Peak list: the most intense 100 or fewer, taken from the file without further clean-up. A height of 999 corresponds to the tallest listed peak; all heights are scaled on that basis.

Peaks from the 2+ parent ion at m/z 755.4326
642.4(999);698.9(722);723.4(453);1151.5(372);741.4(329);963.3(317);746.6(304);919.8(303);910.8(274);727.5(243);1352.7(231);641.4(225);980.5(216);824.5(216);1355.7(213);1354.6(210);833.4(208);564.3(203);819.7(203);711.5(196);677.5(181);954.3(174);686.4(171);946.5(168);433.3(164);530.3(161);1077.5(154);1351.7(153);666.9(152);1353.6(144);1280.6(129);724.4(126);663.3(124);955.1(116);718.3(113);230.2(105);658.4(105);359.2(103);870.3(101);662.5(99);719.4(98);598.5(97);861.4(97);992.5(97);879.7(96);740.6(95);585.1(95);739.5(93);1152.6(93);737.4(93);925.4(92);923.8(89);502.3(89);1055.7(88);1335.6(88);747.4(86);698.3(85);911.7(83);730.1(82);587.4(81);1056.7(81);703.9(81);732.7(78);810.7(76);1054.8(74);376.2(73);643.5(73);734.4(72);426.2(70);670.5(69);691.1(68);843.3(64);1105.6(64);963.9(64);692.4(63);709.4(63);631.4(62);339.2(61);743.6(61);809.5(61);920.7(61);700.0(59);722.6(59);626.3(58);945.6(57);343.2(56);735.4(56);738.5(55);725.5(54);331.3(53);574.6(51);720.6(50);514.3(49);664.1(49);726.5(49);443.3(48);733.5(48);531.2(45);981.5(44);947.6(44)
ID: [TMT6plex]-GNEGVFIMGK[TMT6plex]
Estimated confidence: 0.99
Alternative assignments: n/a
Modifications: a TMT 6/10/11-plex tag on the N-terminus and a TMT 6/10/11-plex tag on K10 | Calculated monoisotopic mass: 1508.8427 Da | Mass error: +5.3 ppm | Bond coverage: 7 of 9 | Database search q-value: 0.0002 | Observed mass: 1508.851 Da
Fragment ions:
- y1-NH3+, 359.2
- y1+, 376.2
- y2+, 433.3
- a3+, 502.3
- b3+, 530.3
- b3+ isotope, 531.2
- y3+, 564.3
- b4+, 587.4
- y4+, 677.5
- b5+, 686.4
- precursor-H2O++, 746.6
- y5+, 824.5
- b6+, 833.4
- b7+, 946.5
- b7+ isotope, 947.6
- y7+, 980.5
- y7+ isotope, 981.5
- b8+, 1077.5

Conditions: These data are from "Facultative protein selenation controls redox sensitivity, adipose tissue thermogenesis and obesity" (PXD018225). In terms of species, the sample is from Mus musculus. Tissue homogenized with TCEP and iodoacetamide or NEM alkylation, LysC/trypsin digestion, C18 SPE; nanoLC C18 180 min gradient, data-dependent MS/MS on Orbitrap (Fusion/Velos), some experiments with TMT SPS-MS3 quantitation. Protease used: trypsin. Spectra from LTQ Orbitrap Velos, fragmentation method CID. Expect fragment mass errors of up to 0.5 m/z.